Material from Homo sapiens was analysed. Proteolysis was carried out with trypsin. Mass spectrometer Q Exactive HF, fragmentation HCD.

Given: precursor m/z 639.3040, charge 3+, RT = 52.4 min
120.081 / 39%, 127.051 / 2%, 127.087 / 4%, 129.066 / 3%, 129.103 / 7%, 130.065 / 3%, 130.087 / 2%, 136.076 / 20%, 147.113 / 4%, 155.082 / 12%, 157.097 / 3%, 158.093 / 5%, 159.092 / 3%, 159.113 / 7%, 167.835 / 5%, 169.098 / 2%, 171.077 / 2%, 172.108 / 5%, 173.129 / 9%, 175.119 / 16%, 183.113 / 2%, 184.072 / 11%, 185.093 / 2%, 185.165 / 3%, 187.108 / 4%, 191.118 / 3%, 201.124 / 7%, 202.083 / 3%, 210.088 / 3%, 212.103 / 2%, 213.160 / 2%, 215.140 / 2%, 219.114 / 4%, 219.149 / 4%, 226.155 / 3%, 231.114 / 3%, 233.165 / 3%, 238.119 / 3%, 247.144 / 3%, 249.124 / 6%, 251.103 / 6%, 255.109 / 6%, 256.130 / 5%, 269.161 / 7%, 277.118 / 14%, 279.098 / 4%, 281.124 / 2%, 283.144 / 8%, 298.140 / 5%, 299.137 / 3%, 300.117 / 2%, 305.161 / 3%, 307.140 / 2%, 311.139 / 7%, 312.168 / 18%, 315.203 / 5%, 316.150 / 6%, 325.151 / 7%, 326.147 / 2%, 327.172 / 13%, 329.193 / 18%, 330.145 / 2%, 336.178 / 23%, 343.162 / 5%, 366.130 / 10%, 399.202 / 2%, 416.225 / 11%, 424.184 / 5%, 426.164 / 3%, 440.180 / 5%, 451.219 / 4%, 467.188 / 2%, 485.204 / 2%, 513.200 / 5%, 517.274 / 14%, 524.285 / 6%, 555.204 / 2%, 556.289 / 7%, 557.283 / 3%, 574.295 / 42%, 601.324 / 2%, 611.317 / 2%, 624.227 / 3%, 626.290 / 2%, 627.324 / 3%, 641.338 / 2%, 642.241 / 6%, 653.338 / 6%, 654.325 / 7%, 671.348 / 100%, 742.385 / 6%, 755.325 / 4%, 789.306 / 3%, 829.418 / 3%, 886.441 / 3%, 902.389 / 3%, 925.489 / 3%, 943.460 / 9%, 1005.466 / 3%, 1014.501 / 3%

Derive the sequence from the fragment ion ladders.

The precursor m/z of 639.3040 at charge 3+ translates to a neutral mass of 1914.890 Da.

We read the y series from the C-terminus, starting from water plus a proton (19.018):
y1 175.119: +156.101 = R
y3 329.193: +154.074 = a gap, perhaps G + P
y4 416.225: +87.032 = S
y5 517.274: +101.049 = T
y6 574.295: +57.021 = G
y7 671.348: +97.053 = P
y8 742.385: +71.037 = A
y9 829.418: +87.033 = S
y10 886.441: +57.023 = G
y11 943.460: +57.019 = G
y12 1014.501: +71.041 = A
Mass difference, last y ion to MH+: 901.40 = an open gap

The b series goes from the N-terminus, and its starting value is a proton (1.007):
b2 201.124: +200.117 = a gap, perhaps L/I + S, or T + V
b3 316.150: +115.026 = D
b? 755.325: +439.175 = an open gap
b? 902.389: +147.064 = F

Result: (200.117 Da)D(439.175 Da)FAGGSAPGTS(154.074 Da)R, incomplete where a mass is shown.

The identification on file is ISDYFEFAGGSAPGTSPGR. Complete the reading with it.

200.117: IS, 200.116 by calculation
439.175: YFE, 439.174 by calculation
154.074: PG, 154.074 by calculation
Total: 1914.875 Da calculated, 1914.890 Da from the precursor.

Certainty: 0.99
Matched peaks:
- Imm-F, 120.081
- internal PG-CO, 127.087
- internal AG, 129.066
- Imm-Y, 136.076
- internal PG, 155.082
- internal SP-CO, 157.097
- y1-NH3, 158.093
- internal AP, 169.098
- a2, 173.129
- y1, 175.119
- b2-H2O, 183.113
- internal GGS-H2O, 184.072
- internal SP, 185.093
- internal FA-CO, 191.118
- b2, 201.124
- internal GGS, 202.083
- internal FA, 219.114
- internal SAP-H2O, 238.119
- internal FE-CO, 249.124
- internal DY-CO, 251.103
- internal SAP, 256.130
- internal FE, 277.118
- internal DY, 279.098
- internal YF-CO, 283.144
- b3-H2O, 298.140
- internal YF, 311.139
- y3-NH3, 312.168
- b3, 316.150
- y7-H2O++, 327.172
- y3, 329.193
- y7++, 336.178
- internal PGTS, 343.162
- internal SDY, 366.130
- y4-NH3, 399.202
- y4, 416.225
- internal FEF, 424.184
- internal DYF, 426.164
- internal YFE, 440.180
- internal SDYF, 513.200
- y5, 517.274
- y6-H2O, 556.289
- y6, 574.295
- y7-H2O, 653.338
- y7-NH3, 654.325
- y7, 671.348
- y8, 742.385
- b6, 755.325
- y9, 829.418
- y10, 886.441
- b7, 902.389
- y11, 943.460
- y12, 1014.501